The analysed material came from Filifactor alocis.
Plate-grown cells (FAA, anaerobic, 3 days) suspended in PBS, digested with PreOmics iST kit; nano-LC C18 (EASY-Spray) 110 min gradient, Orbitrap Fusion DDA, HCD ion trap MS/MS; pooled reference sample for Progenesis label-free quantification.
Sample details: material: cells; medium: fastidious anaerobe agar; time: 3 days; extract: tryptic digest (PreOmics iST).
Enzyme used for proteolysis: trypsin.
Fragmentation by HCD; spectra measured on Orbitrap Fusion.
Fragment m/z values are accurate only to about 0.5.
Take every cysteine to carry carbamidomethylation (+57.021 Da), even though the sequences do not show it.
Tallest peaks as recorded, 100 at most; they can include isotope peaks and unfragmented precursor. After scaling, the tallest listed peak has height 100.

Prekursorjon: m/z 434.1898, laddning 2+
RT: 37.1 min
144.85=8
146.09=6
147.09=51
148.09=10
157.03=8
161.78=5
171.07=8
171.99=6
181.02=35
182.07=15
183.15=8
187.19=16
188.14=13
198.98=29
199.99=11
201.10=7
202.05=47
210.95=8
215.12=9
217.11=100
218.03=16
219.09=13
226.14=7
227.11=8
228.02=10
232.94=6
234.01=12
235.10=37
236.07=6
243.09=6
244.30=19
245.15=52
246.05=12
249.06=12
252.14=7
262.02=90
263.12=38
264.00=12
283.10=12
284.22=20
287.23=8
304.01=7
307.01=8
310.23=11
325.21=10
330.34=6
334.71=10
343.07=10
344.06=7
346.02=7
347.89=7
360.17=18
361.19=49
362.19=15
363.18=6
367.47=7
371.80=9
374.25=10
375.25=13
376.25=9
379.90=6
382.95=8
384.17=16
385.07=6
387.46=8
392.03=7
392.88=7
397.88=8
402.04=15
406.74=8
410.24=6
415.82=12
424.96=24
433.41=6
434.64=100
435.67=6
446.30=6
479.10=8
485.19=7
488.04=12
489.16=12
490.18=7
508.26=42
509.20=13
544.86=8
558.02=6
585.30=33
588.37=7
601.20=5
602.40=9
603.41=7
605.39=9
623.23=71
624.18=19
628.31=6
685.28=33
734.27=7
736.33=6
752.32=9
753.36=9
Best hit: DEDFVDK
Conf.: 0.99
Mods: none
Molecular formula: C37H54N8O16
Precursor error: -0.8 ppm
Bonds covered: 6 of 6
Organism: Filifactor alocis
Measured neutral mass: 866.365 Da
Peak assignments: 147.09 [y1] | 217.11 [a2] | 227.11 [b2-H2O] | 245.15 [b2] | 262.02 [y2] | 360.17 [b3] | 361.19 [y3] | 362.19 [y3 13C] | 508.26 [y4] | 509.20 [y4 13C] | 623.23 [y5] | 624.18 [y5 13C] | 734.27 [y6-H2O] | 752.32 [y6]